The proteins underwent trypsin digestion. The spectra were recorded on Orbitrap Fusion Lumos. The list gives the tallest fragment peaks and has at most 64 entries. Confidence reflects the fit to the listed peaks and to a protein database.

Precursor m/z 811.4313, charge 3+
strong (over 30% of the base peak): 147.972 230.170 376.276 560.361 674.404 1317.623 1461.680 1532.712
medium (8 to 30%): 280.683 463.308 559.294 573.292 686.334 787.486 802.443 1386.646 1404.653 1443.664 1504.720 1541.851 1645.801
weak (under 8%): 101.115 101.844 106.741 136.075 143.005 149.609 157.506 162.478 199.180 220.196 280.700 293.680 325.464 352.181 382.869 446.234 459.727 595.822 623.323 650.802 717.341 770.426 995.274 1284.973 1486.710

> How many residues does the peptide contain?
Its length is 19 residues.

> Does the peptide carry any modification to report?
Modified: yes (a TMT 6/10/11-plex tag on the N-terminus and a TMT 6/10/11-plex tag on K19).

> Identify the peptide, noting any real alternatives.
1. [+229.1629]-SRDDSQLNGDSGALLNPSK[+229.1629]: 99%

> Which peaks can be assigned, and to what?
{"230.17": "whole tag", "280.68": "y3++", "352.18": "b4++", "376.28": "y1", "459.73": "b6++", "463.31": "y2", "560.36": "y3", "573.29": "b8++", "650.80": "b10-NH3++", "674.40": "y4", "686.33": "b4-NH3", "787.49": "y5", "1317.62": "b10", "1386.65": "b11-H2O", "1404.65": "b11", "1443.66": "b12-H2O", "1461.68": "b12", "1504.72": "a13", "1532.71": "b13", "1645.80": "b14"}

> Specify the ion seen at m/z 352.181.
For m/z 352.181, the assignment is b4++: the first 4 residues (SRDD), charge 2+.